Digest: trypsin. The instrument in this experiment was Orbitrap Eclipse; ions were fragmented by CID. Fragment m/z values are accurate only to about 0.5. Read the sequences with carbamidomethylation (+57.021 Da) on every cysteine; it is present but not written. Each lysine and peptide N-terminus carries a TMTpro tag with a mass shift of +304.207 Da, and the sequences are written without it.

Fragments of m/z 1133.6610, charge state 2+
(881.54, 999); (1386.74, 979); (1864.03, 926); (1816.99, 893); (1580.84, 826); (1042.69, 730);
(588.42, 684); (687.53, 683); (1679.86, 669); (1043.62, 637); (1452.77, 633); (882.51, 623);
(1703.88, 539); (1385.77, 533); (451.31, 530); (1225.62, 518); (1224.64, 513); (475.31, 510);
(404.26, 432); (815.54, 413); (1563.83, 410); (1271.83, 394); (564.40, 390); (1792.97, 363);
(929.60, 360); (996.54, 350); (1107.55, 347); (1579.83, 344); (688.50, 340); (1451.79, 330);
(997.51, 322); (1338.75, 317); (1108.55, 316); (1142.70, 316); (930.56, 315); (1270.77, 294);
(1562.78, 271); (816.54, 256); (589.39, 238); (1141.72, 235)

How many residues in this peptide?
A total of 15 residues.

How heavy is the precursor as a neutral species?
In daltons, 2265.307, from (m/z − 1.00728) × 2.

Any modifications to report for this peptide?
No.

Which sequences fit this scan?
VALVQNLVEDSTELK
Chance of being right: 99%
Runners-up: n/a

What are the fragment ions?
m/z 404.26: b1+
m/z 451.31: y1+
m/z 475.31: b2+
m/z 564.40: y2+
m/z 588.42: b3+
m/z 589.39: b3+ isotope
m/z 687.53: b4+
m/z 688.50: b4+ isotope
m/z 815.54: b5+
m/z 816.54: b5+ isotope
m/z 881.54: y5+
m/z 882.51: y5+ isotope
m/z 929.60: b6+
m/z 996.54: y6+
m/z 1042.69: b7+
m/z 1141.72: b8+
m/z 1224.64: y8+
m/z 1270.77: b9+
m/z 1385.77: b10+
m/z 1451.79: y10+
m/z 1562.78: y11-NH3+
m/z 1579.83: y11+